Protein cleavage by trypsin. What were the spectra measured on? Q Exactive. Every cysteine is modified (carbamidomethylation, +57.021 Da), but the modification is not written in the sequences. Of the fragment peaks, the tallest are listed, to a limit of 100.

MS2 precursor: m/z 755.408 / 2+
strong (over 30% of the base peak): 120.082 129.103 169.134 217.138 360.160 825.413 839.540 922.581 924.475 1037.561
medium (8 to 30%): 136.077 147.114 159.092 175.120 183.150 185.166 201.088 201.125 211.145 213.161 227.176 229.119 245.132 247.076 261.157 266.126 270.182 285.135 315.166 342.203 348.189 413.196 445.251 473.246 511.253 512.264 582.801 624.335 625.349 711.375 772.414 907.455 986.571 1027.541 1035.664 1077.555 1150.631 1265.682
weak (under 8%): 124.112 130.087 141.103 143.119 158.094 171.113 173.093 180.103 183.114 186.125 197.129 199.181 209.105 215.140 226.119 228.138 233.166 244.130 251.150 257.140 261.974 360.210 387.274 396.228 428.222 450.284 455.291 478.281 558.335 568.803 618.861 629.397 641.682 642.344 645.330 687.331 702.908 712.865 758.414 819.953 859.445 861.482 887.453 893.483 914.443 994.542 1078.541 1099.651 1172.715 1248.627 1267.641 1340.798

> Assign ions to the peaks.
- 129.10: y1-H2O
- 130.09: y1-NH3
- 136.08: immonium Y
- 147.11: y1
- 217.14: a2
- 244.13: y2-NH3
- 245.13: b2
- 261.16: y2
- 315.17: int. NSL
- 342.20: int. DLI
- 348.19: y3
- 360.16: b3
- 445.25: a4
- 473.25: b4
- 511.25: y4
- 624.34: y5
- 711.38: y6
- 825.41: y7
- 907.46: y8-NH3
- 924.48: y8
- 1037.56: y9
- 1150.63: y10
- 1248.63: y11-NH3
- 1265.68: y11

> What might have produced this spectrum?
LMDLIVNSLYSNK
Match probability: 0.99

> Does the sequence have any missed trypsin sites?
No missed cleavages.

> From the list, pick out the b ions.
b2, b3 and b4.

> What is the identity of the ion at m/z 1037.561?
Assignment for m/z 1037.561: y9, i.e. the last 9 residues (IVNSLYSNK), charge 1+.